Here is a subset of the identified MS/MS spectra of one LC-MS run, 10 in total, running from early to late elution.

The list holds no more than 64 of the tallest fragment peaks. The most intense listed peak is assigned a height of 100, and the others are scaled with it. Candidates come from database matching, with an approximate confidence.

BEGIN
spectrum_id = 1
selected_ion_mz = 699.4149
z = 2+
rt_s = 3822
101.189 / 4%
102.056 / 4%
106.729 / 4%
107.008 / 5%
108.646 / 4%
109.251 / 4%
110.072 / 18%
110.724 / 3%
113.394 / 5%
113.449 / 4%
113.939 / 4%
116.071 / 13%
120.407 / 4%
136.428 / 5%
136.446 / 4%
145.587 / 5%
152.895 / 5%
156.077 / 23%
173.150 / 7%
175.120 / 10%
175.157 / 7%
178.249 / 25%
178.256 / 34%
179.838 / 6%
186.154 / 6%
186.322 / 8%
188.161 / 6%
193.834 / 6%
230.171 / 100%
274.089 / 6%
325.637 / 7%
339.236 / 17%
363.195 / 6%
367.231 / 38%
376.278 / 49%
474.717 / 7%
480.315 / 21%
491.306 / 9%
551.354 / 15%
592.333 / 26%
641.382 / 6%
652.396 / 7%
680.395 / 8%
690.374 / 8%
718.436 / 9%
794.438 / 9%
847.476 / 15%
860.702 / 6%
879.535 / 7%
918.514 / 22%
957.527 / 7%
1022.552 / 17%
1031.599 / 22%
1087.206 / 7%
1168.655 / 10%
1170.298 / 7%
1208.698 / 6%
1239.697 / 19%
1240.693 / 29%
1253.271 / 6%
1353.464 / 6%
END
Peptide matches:
* [TMT6plex]-HLAENLDK[TMT6plex]	firm, 99%
Chemical formula: C56[13C]8H106N14[15N]2O18 | Bond coverage: 7 of 7 | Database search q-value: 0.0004 | Observed mass: 1396.815 Da
Annotation:
y1	376.278
y2	491.306
y4	718.436
y5	847.476
y6	918.514
y7	1031.599
b1	367.231
b2	480.315
b3	551.354
b4	680.395
b5	794.438
b7	1022.552
a1	339.236
imm(E)	102.056
imm(H)	110.072
intact tag	230.171

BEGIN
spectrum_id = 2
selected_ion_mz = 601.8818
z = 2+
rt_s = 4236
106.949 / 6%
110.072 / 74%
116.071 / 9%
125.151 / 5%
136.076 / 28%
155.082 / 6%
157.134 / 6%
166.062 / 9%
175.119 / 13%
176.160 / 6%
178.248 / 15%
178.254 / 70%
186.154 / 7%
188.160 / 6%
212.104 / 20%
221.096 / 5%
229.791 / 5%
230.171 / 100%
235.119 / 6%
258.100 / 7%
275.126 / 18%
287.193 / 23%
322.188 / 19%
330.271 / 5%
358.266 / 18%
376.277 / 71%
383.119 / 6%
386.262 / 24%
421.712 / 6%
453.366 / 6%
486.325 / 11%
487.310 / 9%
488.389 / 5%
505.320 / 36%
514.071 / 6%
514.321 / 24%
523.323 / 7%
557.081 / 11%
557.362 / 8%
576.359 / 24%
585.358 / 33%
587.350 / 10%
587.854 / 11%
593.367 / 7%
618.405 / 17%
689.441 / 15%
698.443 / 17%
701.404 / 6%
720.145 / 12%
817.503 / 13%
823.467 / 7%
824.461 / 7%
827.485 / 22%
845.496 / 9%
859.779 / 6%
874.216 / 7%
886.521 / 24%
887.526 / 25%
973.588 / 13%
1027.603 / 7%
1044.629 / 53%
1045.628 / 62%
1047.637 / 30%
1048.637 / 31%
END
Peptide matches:
* [TMT6plex]-GVQALEK[TMT6plex]	firm, 99%
Chemical formula: C48[13C]8H97N11[15N]2O15 | Bond coverage: 6 of 6 | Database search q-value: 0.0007 | Observed mass: 1201.749 Da
Annotation:
y1	376.277
y2	505.320
y3	618.405
y4	689.441
y5	817.503
b1	287.193
b2	386.262
b3	514.321
b4	585.358
b5	698.443
b6	827.485
y2-H2O	487.310
a2	358.266
a3	486.325
a4	557.362
precursor-NH3++	593.367
intact tag	230.171

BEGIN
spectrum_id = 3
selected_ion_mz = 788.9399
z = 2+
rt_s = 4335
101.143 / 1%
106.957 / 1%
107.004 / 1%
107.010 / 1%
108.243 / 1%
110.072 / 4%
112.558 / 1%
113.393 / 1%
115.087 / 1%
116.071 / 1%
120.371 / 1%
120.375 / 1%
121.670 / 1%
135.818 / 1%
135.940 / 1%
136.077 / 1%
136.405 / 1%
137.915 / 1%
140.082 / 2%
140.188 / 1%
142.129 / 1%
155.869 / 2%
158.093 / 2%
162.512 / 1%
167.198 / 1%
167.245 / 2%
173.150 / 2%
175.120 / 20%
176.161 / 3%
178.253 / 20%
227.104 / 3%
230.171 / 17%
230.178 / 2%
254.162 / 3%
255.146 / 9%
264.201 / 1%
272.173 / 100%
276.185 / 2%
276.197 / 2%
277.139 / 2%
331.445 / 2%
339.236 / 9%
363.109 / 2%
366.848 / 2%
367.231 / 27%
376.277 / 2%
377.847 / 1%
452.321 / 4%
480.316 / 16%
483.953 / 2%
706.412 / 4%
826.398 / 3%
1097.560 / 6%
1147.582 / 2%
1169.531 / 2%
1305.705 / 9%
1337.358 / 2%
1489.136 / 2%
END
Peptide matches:
* [TMT6plex]-HLPEVSGGLADPR	good, 90%
Chemical formula: C66[13C]4H114N19[15N]O21 | Bond coverage: 5 of 12 | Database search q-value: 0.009 | Observed mass: 1575.865 Da
Annotation:
y1	175.120
y2	272.173
y11	1097.560
b1	367.231
b2	480.316
b4	706.412
b11	1305.705
y1-NH3	158.093
y2-H2O	254.162
y2-NH3	255.146
a1	339.236
a2	452.321
int(PE)	227.104
imm(H)	110.072
intact tag	230.171

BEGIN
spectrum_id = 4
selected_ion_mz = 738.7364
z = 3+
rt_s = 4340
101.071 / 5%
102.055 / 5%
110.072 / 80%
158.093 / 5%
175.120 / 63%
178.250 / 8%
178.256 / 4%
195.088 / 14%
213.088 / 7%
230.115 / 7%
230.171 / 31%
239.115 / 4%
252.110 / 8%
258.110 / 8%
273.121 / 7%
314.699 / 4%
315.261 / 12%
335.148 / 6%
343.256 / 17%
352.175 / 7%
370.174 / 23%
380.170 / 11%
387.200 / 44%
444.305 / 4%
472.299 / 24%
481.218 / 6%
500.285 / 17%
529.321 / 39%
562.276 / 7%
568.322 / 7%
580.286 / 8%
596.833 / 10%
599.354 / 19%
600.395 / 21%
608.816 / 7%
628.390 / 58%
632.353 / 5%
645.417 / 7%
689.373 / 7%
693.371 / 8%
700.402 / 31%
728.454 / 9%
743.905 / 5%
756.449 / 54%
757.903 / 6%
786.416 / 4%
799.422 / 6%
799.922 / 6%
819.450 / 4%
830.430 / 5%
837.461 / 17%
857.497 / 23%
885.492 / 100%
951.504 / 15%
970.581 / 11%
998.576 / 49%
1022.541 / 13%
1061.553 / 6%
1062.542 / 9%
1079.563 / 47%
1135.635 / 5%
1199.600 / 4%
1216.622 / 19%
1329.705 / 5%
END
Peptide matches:
* [TMT6plex]-IEGVQELHGANHTVIPDR	firm, 99%
Chemical formula: C93[13C]4H157N28[15N]O30 | Bond coverage: 16 of 17 | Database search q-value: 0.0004 | Observed mass: 2213.187 Da
Annotation:
y1	175.120
y3	387.200
y4	500.285
y5	599.354
y6	700.402
y7	837.461
y8	951.504
y9	1022.541
y10	1079.563
y11	1216.622
y11++	608.816
y12	1329.705
b1	343.256
b2	472.299
b3	529.321
b4	628.390
b5	756.449
b6	885.492
b7	998.576
b8	1135.635
b8++	568.322
b9++	596.833
b10++	632.353
b11++	689.373
b12++	757.903
y1-NH3	158.093
y2-NH3	273.121
y3-NH3	370.174
y7-H2O	819.450
y10-H2O	1061.553
y10-NH3	1062.542
y11-NH3	1199.600
b13-H2O++	799.422
a1	315.261
a2	444.305
a4	600.395
a5	728.454
a6	857.497
a7	970.581
int(HG)	195.088
int(PD)	213.088
int(QE-CO)	230.115
int(HT)	239.115
int(NH)	252.110
int(QE)	258.110
int(HGAN)	380.170
imm(Q)	101.071
imm(E)	102.055
imm(H)	110.072
intact tag	230.171
b13-H2O++ isotope	799.922

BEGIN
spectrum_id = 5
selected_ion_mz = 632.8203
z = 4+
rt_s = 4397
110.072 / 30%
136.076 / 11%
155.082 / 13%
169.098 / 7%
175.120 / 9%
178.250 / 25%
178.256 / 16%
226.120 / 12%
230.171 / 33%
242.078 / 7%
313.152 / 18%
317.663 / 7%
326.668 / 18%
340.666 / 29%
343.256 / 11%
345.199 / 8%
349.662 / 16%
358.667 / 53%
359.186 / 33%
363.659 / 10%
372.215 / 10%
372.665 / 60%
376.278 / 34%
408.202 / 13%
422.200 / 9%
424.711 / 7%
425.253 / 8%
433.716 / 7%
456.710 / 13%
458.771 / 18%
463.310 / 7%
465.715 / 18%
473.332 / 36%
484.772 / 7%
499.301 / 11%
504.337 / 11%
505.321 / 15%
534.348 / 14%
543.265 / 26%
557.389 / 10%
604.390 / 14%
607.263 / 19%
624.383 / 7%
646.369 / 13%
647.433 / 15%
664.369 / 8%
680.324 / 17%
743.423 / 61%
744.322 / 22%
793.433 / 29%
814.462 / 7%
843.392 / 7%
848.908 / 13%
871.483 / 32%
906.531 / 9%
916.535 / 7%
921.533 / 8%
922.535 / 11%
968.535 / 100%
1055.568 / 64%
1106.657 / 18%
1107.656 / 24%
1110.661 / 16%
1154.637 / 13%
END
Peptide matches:
* [TMT6plex]-LITPVQC[Carbamidomethyl]QHC[Carbamidomethyl]DDAPC[Carbamidomethyl]QK[TMT6plex]	good, 90%
Chemical formula: C100[13C]8H176N28[15N]2O33S3 | Bond coverage: 6 of 16 | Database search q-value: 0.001 | Observed mass: 2527.252 Da
Annotation:
y1	376.278
y2	504.337
y3	664.369
b1	343.256
b3	557.389
b12++	848.908
imm(H)	110.072
intact tag	230.171
Probably mixed in: [TMT6plex]-DM[Oxidation]DHVSPGAPFGPGIR/3 at m/z 633.32, with y1 175.120, y5 499.301, b3 607.263, y6 646.369, y7 743.423, b4 744.322, y8 814.462, b5 843.392, y9 871.483, y10 968.535, y11 1055.568, y12 1154.637

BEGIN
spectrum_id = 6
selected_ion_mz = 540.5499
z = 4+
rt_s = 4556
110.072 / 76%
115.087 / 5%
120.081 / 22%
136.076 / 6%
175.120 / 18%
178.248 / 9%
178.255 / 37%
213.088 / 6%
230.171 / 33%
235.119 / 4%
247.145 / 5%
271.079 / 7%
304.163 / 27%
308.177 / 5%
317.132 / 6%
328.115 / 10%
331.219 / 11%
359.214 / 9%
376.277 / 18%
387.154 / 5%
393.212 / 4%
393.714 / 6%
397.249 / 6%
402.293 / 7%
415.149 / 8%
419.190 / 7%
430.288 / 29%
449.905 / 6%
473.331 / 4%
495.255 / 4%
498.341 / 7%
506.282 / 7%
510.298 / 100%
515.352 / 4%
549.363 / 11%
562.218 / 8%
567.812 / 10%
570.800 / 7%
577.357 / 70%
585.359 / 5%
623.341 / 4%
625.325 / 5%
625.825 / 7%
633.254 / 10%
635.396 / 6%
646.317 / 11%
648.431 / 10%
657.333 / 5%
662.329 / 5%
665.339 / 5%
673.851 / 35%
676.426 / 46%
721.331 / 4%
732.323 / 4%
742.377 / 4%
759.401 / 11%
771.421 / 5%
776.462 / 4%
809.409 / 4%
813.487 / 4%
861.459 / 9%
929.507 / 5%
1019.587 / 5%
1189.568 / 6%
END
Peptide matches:
* [TMT6plex]-TVFVHPDDPENFRK[TMT6plex]	firm, 99%
Chemical formula: C93[13C]8H153N23[15N]2O27 | Bond coverage: 10 of 13 | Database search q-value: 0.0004 | Observed mass: 2158.170 Da
Annotation:
y1	376.277
y4++	397.249
y6	1019.587
y6++	510.298
y7++	567.812
y8++	625.325
y9++	673.851
y10++	742.377
y10+++	495.255
b1	331.219
b2	430.288
b3	577.357
b4	676.426
b5	813.487
b8++	570.800
y2-NH3	515.352
y4-NH3	776.462
y9-NH3++	665.339
a2	402.293
a3	549.363
a4	648.431
int(PD)	213.088
int(HP)	235.119
int(VF)	247.145
int(PDD)	328.115
imm(H)	110.072
imm(F)	120.081
intact tag	230.171
y8++ isotope	625.825

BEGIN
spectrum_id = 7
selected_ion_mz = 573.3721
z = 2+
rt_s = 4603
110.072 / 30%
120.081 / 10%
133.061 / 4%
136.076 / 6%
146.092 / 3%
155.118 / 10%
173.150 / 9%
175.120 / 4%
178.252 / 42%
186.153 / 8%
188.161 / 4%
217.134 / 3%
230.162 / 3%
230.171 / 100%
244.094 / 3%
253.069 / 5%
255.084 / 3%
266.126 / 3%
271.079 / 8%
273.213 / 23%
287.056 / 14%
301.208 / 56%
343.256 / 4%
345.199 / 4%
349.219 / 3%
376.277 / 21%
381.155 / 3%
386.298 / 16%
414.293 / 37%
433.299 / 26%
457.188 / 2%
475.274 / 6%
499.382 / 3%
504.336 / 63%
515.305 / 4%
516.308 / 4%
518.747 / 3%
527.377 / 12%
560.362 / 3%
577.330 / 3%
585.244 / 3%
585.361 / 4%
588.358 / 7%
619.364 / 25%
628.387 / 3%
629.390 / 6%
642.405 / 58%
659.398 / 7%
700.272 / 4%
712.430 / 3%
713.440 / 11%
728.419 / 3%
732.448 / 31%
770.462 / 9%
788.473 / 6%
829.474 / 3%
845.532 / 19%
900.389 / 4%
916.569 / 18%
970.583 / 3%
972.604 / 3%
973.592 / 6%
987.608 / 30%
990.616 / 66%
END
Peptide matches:
* [TMT6plex]-AILDAGK[TMT6plex]	firm, 99%
Chemical formula: C46[13C]8H94N10[15N]2O14 | Bond coverage: 6 of 6 | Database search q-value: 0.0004 | Observed mass: 1144.730 Da
Annotation:
y1	376.277
y2	433.299
y3	504.336
y4	619.364
y5	732.448
y6	845.532
b1	301.208
b2	414.293
b3	527.377
b4	642.405
b5	713.440
b6	770.462
a1	273.213
a2	386.298
a3	499.382
int(DAG)	244.094
intact tag	230.171

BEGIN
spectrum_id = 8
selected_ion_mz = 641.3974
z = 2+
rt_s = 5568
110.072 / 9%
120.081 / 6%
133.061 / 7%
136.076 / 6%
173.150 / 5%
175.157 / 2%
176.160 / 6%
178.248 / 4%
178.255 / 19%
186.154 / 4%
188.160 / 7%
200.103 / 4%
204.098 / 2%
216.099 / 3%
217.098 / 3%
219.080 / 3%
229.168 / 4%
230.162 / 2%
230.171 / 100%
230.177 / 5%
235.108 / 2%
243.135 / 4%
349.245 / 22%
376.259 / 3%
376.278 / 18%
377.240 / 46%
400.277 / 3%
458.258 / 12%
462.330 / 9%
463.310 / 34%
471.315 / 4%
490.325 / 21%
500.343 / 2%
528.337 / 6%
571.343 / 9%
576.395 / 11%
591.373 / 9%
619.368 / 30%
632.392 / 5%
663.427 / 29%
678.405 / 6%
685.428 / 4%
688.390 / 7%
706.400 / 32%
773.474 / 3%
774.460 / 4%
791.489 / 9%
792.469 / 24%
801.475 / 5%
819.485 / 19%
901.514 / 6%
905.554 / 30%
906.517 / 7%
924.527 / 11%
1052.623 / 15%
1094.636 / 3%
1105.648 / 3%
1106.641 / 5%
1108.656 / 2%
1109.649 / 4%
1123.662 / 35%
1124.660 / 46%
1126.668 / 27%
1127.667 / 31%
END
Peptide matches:
* [TMT6plex]-FLESISK[TMT6plex]	firm, 99%
Chemical formula: C54[13C]8H102N10[15N]2O16 | Bond coverage: 6 of 6 | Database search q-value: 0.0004 | Observed mass: 1280.780 Da
Annotation:
y1	376.278
y2	463.310
y3	576.395
y4	663.427
y5	792.469
y6	905.554
b1	377.240
b2	490.325
b3	619.368
b4	706.400
b5	819.485
b6	906.517
y5-H2O	774.460
b4-H2O	688.390
b5-H2O	801.475
a1	349.245
a2	462.330
a3	591.373
a4	678.405
a5	791.489
precursor-H2O++	632.392
int(LE)	243.135
imm(F)	120.081
intact tag	230.171

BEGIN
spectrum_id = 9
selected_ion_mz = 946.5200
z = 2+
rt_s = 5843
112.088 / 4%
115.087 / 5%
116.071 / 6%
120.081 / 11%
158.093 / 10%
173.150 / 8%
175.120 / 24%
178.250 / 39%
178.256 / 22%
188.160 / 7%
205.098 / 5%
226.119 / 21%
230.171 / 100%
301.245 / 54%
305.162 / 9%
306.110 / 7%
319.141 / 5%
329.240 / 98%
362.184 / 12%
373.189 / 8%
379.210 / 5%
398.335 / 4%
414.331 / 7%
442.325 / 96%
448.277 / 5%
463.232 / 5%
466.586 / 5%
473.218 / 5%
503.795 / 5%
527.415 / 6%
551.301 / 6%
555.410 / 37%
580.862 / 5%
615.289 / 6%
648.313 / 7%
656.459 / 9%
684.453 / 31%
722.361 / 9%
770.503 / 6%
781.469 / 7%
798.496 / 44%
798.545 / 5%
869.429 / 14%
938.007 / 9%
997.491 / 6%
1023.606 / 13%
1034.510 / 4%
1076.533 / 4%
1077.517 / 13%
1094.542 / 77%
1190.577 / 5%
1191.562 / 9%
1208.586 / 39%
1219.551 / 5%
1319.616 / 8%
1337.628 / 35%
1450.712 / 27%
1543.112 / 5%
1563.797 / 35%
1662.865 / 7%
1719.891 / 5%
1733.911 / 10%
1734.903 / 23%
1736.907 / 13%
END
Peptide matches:
* [TMT6plex]-VLIENPQFGNATGFR	firm, 99%
Chemical formula: C83[13C]4H135N22[15N]O24 | Bond coverage: 11 of 14 | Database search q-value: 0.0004 | Observed mass: 1891.025 Da
Annotation:
y1	175.120
y3	379.210
y5	551.301
y7	722.361
y8	869.429
y9	997.491
y10	1094.542
y11	1208.586
y12	1337.628
y13	1450.712
y14	1563.797
b1	329.240
b2	442.325
b3	555.410
b4	684.453
b5	798.496
b7	1023.606
y1-NH3	158.093
y2-NH3	305.162
y3-NH3	362.184
y4-NH3	463.232
y6-NH3	648.313
y10-H2O	1076.533
y10-NH3	1077.517
y11-H2O	1190.577
y11-NH3	1191.562
y12-H2O	1319.616
b5-NH3	781.469
a1	301.245
a2	414.331
a3	527.415
a4	656.459
a5	770.503
precursor-NH3++	938.007
int(FG)	205.098
int(PQ)	226.119
int(FGN)	319.141
int(PQF)	373.189
int(PQFGNA)	615.289
imm(R-NH3)	112.088
imm(F)	120.081
intact tag	230.171

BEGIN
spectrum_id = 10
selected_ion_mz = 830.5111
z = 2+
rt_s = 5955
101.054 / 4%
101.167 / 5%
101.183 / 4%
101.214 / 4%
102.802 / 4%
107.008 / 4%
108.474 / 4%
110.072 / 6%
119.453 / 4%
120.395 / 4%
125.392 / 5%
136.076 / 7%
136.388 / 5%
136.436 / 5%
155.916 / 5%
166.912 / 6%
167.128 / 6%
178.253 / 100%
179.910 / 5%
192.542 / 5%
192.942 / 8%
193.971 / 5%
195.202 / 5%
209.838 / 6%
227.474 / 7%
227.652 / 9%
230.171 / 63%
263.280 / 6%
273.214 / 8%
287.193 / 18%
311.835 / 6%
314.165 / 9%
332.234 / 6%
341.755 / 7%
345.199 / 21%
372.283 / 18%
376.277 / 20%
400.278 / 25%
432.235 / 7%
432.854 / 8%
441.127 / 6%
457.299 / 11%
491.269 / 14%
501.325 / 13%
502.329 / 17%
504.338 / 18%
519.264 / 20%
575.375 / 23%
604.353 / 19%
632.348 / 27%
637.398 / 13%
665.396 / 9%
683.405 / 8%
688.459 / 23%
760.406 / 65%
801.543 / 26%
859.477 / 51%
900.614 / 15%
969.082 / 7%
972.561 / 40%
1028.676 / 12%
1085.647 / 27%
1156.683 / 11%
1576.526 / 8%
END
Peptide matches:
* [TMT6plex]-DSSLQVLLAQK[TMT6plex]	firm, 99%
Chemical formula: C68[13C]8H132N16[15N]2O22 | Bond coverage: 10 of 10 | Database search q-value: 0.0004 | Observed mass: 1659.008 Da
Annotation:
y1	376.277
y2	504.338
y3	575.375
y4	688.459
y5	801.543
y6	900.614
y7	1028.676
b1	345.199
b2	432.235
b3	519.264
b4	632.348
b5	760.406
b6	859.477
b7	972.561
b8	1085.647
b9	1156.683
a3	491.269
a4	604.353
intact tag	230.171

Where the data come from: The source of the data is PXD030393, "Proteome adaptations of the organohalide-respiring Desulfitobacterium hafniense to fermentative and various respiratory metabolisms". The specimen is from Desulfitobacterium hafniense DCB-2. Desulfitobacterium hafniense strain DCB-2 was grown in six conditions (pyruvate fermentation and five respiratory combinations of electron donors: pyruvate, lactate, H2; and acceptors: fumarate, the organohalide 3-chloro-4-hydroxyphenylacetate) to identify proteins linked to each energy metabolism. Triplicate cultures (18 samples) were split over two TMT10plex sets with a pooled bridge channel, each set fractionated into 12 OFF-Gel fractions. Conditions of this sample: strain: DCB-2; material: cells; extract: OFF-Gel peptide fraction; fraction: 04. The digest was prepared with trypsin. Instrument: Orbitrap Fusion Lumos; fragmentation: HCD.